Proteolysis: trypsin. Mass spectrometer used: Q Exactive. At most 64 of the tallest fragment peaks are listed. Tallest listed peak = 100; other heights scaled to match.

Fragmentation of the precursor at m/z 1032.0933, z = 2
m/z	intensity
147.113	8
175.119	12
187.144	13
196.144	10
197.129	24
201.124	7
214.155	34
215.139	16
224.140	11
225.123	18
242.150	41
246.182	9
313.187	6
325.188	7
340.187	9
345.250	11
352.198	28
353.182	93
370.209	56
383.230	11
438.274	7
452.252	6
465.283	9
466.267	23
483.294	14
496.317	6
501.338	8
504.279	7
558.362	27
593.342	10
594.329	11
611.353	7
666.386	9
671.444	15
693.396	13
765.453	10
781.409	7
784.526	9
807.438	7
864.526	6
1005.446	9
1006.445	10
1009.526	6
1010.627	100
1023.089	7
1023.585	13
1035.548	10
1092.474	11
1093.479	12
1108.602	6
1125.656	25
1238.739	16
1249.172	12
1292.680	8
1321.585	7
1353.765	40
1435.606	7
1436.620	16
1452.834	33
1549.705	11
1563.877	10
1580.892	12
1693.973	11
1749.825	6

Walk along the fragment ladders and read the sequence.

With m/z 1032.0933 and charge 2+, the precursor has a neutral mass of 2062.172 Da.

Reading from the C-terminal end, the y series starts at water plus a proton (19.018):
y1 147.113: +128.095 = K
y2 246.182: +99.069 = V
y3 345.250: +99.068 = V
y 501.338: +156.088 = a gap that may be R, or G + V (this step gives no order)
y 558.362: +57.024 = G
y 671.444: +113.082 = L/I
y 784.526: +113.082 = L/I
y 1010.627: +226.101 = a gap that may be E + P (this step gives no order)
y 1125.656: +115.029 = D
y 1238.739: +113.083 = L/I
y 1353.765: +115.026 = D
y 1452.834: +99.069 = V
y 1580.892: +128.058 = Q
y 1693.973: +113.081 = L/I
From the final y ion to the full peptide (MH+): 369.21 = a gap (residues unknown)

The b ions, taken from the N-terminus, build up from a proton (1.007):
b2 242.150: +241.143 = a gap that may be L/I + Q (this step gives no order)
b3 370.209: +128.059 = Q
b4 483.294: +113.085 = L/I
b5 611.353: +128.059 = Q

What the steps support is <gap 241.143>QLQVDLD<gap 226.101>LLG<gap 156.088>VVK; they leave the rest open. Any L could be I.

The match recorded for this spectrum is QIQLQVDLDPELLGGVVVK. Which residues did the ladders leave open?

- QI: calculated 241.143, observed 241.143
- PE: calculated 226.095, observed 226.101
- GV: calculated 156.090, observed 156.088
Peptide mass: 2062.167 Da (calculated).

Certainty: high, 99%
Assigned peaks:
mz,ion
147.113,y1
214.155,a2
224.140,b2-H2O
225.123,b2-NH3
242.150,b2
246.182,y2
313.187,internal-GGVV
340.187,internal-PEL
345.250,y3
352.198,b3-H2O
353.182,b3-NH3
370.209,b3
465.283,b4-H2O
466.267,b4-NH3
483.294,b4
501.338,y5
558.362,y6
593.342,b5-H2O
594.329,b5-NH3
611.353,b5
671.444,y7
693.396,b6-NH3
784.526,y8
807.438,b7-H2O
1010.627,y10
1023.089,p-H2O++
1023.585,p-NH3++
1035.548,b9-H2O
1125.656,y11
1238.739,y12
1353.765,y13
1452.834,y14
1563.877,y15-NH3
1580.892,y15
1693.973,y16